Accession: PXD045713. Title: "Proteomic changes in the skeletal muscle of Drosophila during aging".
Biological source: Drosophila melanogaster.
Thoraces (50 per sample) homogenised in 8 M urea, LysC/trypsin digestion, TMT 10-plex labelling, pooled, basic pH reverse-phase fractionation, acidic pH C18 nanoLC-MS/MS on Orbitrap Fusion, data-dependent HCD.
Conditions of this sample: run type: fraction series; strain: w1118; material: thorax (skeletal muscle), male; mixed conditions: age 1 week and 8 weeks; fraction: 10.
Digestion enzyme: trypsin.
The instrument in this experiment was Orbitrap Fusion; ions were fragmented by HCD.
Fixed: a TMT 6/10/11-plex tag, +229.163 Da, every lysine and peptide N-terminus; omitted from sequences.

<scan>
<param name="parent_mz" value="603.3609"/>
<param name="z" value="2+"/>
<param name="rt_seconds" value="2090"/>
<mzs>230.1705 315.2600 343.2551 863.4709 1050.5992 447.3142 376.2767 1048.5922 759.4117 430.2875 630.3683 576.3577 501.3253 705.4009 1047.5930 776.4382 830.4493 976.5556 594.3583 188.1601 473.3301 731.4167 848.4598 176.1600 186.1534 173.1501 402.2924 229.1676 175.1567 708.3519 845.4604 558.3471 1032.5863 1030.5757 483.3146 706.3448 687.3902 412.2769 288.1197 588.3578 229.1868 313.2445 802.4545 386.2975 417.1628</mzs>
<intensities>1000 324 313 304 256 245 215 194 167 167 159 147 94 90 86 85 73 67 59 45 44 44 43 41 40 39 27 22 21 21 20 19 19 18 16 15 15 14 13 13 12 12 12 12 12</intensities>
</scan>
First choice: ISAEEAK - 50%; or LSAEEAK - 50%
Measured neutral mass: 1204.707 Da
Ion assignments, taking the likeliest candidate:
tag ion	230.1705
internal SAE	288.1197
a1	315.2600
b1	343.2551
y1	376.2767
a2	402.2924
b2-H2O	412.2769
internal SAEE	417.1628
b2	430.2875
y2	447.3142
a3	473.3301
b3-H2O	483.3146
b3	501.3253
y3-H2O	558.3471
y3	576.3577
precursor-H2O²⁺	594.3583
b4	630.3683
y4-H2O	687.3902
y4	705.4009
a5	731.4167
b5	759.4117
y5	776.4382
a6	802.4545
b6	830.4493
y6-H2O	845.4604
y6	863.4709